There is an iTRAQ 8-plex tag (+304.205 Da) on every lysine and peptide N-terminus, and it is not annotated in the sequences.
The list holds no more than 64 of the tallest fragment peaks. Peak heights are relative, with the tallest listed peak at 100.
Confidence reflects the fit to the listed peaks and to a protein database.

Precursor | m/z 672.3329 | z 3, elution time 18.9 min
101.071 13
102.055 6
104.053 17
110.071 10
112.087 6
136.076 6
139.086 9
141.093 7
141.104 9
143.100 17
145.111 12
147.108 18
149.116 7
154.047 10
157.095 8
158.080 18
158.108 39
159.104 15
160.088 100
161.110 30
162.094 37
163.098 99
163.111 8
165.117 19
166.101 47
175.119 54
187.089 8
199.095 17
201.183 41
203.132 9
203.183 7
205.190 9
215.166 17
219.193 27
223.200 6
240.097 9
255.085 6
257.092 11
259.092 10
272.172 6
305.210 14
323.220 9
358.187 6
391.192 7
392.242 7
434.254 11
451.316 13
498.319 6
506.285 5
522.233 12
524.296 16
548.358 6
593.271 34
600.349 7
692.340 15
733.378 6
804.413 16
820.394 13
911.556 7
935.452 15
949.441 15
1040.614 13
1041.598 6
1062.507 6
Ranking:
1) SNTGSAMLEQVAMTDR 0.99
Calculated monoisotopic mass: 2013.9766 Da
Precursor mass error: +0.1 ppm
Matched intensity: 25%
Backbone bonds with an ion: 10 of 15
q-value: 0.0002
Protein match: Synapsin-1 (A0A3Q1EWT8)
Species: Acanthochromis polyacanthus
Measured neutral mass: 2013.977 Da
Stretches of unproven order: T3-M7, T14-D15
Assignments:
imm(Q): 101.071
imm(E): 102.055
imm(M): 104.053
imm(R-17): 112.087
y1: 175.119
cleaved tag: 305.210
y3: 391.192
b1: 392.242
b2: 506.285
y4: 522.233
y5: 593.271
y6: 692.340
b5-18: 733.378
b6-18: 804.413
y7: 820.394
b7-18: 935.452
y8: 949.441
y9: 1062.507

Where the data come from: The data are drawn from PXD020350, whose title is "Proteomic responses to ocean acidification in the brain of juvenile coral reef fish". Sample origin: Acanthochromis polyacanthus. Recorded for this sample: material: whole brain; time: juvenile, 5 weeks old; extract: protein, tryptic peptides, SCX fractionated; mixed channels: control and elevated CO2 (short-term, long-term, inter-generational) for sensitive and tolerant parental phenotypes. Proteins were subjected to digestion with trypsin. For these measurements the instrument was Q Exactive HF.